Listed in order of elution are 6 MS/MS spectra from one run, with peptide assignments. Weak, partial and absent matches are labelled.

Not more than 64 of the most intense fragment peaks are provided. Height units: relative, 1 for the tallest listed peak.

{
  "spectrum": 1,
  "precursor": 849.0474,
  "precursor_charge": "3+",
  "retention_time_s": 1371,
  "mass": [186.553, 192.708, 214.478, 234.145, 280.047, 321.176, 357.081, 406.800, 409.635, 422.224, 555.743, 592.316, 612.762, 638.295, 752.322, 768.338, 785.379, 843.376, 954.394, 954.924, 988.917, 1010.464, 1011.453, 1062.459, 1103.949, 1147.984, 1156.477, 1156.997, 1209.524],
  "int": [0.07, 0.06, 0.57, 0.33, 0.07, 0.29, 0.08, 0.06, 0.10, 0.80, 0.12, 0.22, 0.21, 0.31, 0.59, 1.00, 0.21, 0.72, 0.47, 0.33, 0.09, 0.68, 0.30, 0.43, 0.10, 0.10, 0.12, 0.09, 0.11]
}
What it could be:
  YSRETDSDRNPVDKEDTDTSSK, probability 0.90
Calculated mass: 2544.1212 Da | Explained intensity: 68% | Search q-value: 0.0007 | Order taken from the database: Y1-T5, S7-R9, P11-D13, K14-D16, T17-D18, S21-K22
What each peak is: 768.338 b13++; 422.224 y4; 843.376 parent-NH3+++; 1010.464 y9; 752.322 b6; 1062.459 b18++; 954.924 y17++; 234.145 y2; 638.295 y6; 321.176 y3; 612.762 b10++; 555.743 b9++; 1147.984 b20-NH3++

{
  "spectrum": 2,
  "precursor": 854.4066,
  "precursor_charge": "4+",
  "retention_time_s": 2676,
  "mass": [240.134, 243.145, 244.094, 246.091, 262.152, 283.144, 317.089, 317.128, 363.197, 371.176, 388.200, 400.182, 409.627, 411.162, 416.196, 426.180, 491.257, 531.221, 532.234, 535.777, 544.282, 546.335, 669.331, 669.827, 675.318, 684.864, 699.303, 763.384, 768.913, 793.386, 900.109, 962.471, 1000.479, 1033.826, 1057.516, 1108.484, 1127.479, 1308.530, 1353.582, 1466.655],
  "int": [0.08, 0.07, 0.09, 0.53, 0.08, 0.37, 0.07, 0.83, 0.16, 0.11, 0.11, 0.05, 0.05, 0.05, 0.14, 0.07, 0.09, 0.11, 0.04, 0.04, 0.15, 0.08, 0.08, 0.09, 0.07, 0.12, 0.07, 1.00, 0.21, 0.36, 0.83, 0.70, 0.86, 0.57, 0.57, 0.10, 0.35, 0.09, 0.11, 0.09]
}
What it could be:
  MNAVDSVHSADSRYEESPAPALPQTSGASQRR, probability 0.90
Calculated mass: 3413.6018 Da | Explained intensity: 60% | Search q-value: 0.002 | Order taken from the database: M1-N2, S6-V7, H8-D11, S12-S17, P18-A19, P20-L22, P23-R32
What each peak is: 763.384 y21+++; 1000.479 y28+++; 900.109 y25+++; 317.128 b3; 246.091 b2; 1127.479 b11; 768.913 y15++; 363.197 y10+++; 544.282 y10++; 416.196 b4; 684.864 y13++; 388.200 a4; 1353.582 b13-NH3; 531.221 b5; 240.134 int. APA; 699.303 b7-H2O; 400.182 int. NAVD; 411.162 int. HSAD; 535.777 y10-NH3++

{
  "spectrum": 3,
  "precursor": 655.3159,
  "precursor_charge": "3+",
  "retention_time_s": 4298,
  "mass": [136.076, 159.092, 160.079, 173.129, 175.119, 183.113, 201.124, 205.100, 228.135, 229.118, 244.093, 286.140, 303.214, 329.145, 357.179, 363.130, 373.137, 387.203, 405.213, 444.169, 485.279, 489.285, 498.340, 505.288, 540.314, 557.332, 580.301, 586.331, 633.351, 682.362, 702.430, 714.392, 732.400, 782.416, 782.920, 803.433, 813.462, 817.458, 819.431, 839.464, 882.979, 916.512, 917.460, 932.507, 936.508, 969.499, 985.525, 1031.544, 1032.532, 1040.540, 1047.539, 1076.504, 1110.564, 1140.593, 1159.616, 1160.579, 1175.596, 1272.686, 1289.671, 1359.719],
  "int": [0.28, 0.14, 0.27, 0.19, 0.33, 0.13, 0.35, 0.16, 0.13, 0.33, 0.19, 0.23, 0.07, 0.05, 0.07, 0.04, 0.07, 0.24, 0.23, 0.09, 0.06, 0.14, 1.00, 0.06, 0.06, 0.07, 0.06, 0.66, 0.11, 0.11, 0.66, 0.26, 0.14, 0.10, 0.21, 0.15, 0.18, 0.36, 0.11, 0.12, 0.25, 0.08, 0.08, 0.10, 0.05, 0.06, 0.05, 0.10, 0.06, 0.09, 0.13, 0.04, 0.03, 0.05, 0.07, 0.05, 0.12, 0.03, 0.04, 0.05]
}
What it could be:
  MTDQEAIQDLWQW[+15.9949]RK, probability 0.55
  M[+15.9949]TDQEAIQDLWQWRK, probability 0.35
These differ only in where the modification sits.
What each peak is (best match): 205.100 a2; 159.092 imm W; 1047.539 y7; 1175.596 y8; 819.431 y5; 633.351 y4; 932.507 y6; 303.214 y2; 505.288 y3; 1359.719 y10

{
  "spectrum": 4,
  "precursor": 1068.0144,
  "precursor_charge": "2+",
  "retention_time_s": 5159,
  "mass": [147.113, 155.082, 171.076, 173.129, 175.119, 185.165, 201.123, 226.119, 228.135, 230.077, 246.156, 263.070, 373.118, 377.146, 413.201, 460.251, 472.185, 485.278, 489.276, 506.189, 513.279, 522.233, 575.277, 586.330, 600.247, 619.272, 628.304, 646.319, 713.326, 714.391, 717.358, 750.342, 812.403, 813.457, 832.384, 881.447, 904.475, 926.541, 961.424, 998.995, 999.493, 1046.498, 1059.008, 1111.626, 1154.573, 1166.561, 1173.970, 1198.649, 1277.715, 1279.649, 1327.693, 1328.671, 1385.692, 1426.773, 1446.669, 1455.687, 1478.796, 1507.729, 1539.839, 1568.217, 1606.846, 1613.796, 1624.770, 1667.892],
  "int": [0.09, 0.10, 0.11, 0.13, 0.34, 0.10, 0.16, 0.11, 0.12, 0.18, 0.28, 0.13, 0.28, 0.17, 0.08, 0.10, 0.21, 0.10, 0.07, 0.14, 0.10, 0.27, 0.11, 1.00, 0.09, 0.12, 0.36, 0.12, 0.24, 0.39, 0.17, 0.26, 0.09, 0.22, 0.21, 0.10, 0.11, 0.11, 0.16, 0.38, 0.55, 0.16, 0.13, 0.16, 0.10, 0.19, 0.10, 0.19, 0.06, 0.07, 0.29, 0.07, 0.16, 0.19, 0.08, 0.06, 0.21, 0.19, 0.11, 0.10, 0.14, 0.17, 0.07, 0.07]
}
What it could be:
  GRAVEDVLETLSDIDEMSR, probability 0.90
Calculated mass: 2134.0212 Da | Explained intensity: 18% | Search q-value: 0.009 | Order taken from the database: G1-E5, V7-D13, I14-D15, E16-S18
What each peak is: 628.304 b6; 175.119 y1; 522.233 y4; 750.342 y6; 1507.729 y13; 1613.796 b15; 1385.692 b13; 1059.008 parent-H2O++; 513.279 b5

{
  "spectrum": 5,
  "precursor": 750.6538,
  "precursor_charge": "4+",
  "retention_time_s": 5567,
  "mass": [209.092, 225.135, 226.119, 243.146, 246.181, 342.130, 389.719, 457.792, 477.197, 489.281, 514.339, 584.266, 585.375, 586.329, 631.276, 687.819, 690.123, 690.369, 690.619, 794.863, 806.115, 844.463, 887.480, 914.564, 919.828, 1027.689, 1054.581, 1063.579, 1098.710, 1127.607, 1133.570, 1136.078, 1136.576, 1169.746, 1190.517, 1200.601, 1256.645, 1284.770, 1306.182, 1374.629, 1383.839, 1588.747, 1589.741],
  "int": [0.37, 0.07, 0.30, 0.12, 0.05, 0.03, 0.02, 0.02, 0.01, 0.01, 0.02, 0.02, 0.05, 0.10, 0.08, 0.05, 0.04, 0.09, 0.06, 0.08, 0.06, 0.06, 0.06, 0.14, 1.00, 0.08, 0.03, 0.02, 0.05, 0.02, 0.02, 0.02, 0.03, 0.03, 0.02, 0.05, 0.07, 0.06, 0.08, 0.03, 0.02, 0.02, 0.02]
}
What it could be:
  NKPEDYQGGRTGEAIVDAALSALRQLVK, probability 0.90
Calculated mass: 2998.5836 Da | Explained intensity: 63% | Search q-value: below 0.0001 | Order taken from the database: N1-K2, Y6-I15, S21-L26, V27-K28
What each peak is: 919.828 y26+++; 226.119 b2-NH3; 243.146 b2; 690.369 y26++++ iso1; 225.135 b2-H2O; 806.115 y23+++; 690.619 y26++++ iso2; 1284.770 y12; 887.480 y25+++; 844.463 y24+++; 1098.710 y10; 585.375 y11++; 246.181 y2; 690.123 y26++++; 342.130 int. PED; 1054.581 y21-NH3++; 1169.746 y11; 1383.839 y13; 514.339 y9++; 457.792 y8++; 584.266 b5

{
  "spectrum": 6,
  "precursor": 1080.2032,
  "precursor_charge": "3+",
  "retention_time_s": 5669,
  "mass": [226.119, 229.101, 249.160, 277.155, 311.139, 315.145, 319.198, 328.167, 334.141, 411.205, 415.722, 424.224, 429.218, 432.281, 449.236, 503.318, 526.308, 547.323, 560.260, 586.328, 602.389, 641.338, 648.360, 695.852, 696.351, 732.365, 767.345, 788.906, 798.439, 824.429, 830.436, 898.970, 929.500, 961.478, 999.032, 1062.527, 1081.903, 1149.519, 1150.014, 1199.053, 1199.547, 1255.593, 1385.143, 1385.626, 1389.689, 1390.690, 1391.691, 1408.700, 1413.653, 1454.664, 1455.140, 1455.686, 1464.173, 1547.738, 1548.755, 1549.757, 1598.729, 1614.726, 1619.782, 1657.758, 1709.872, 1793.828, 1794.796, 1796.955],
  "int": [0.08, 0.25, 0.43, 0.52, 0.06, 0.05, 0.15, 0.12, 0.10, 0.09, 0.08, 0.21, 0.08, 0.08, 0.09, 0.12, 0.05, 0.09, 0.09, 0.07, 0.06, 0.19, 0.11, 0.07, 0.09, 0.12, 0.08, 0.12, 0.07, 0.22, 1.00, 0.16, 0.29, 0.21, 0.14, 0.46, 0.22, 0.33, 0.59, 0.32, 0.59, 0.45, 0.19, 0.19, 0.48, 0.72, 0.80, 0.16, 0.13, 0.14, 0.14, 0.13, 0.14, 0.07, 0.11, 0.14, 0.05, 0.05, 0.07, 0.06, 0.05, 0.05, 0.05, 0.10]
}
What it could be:
  IYFADQNQFDTVSDADLHGLDASIVALTAK, probability 0.90
Calculated mass: 3237.5830 Da | Explained intensity: 15% | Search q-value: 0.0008 | Order taken from the database: I1-Y2, A4-D10, T11-V12, S13-I24, T28-K30
What each peak is: 277.155 b2; 249.160 a2; 424.224 b3; 898.970 y18++; 319.198 y3; 999.032 y20++; 503.318 y5; 432.281 y4; 602.389 y6

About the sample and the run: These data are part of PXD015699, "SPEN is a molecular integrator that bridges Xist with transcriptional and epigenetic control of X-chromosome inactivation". The analysed material came from Mus musculus. The sample: material: nuclear extract; extract: GFP-trap immunoprecipitate. Enzymatic digestion was performed using trypsin. Measured on Q Exactive HF-X (HCD).